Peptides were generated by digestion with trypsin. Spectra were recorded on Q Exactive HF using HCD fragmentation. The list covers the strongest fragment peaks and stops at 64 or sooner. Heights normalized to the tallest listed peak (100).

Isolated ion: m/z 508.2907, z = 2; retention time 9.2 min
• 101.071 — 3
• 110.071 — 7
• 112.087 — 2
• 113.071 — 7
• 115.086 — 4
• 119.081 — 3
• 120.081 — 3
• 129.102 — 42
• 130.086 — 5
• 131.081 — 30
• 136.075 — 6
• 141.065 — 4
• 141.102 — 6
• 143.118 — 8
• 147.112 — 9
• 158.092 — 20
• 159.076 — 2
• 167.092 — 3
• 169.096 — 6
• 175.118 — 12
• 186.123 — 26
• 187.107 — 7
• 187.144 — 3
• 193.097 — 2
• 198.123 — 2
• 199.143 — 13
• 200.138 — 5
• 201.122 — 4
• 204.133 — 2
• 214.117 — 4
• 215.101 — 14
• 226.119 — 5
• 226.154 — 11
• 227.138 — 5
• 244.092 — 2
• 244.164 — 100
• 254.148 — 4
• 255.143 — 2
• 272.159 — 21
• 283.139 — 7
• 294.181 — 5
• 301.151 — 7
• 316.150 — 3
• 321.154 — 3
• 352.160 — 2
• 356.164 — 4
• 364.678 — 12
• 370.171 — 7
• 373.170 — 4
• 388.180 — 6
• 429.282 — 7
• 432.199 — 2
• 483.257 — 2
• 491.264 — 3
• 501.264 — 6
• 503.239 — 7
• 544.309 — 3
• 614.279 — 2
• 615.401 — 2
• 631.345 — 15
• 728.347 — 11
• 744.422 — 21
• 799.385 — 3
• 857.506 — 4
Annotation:
147.11  y1
244.16  y2
429.28  y4
544.31  y5
744.42  y7
857.51  y8
159.08  b1
272.16  b2
129.10  y1-18
130.09  y1-17
226.15  y2-18
227.14  y2-17
254.15  b2-18
131.08  a1
186.12  internal-GK
201.12  internal-IS
301.15  internal-DGK
316.15  internal-ISD
373.17  internal-ISDG
388.18  internal-SDGK
Leading candidate: [+57.0215]-TLISDGKPK
Match confidence: tentative, 45%
Other possibilities: [+57.0215]-TIISDGKPK (tentative, 45%)
I/L variants: identical fragment masses.
Observed mass: 1014.567 Da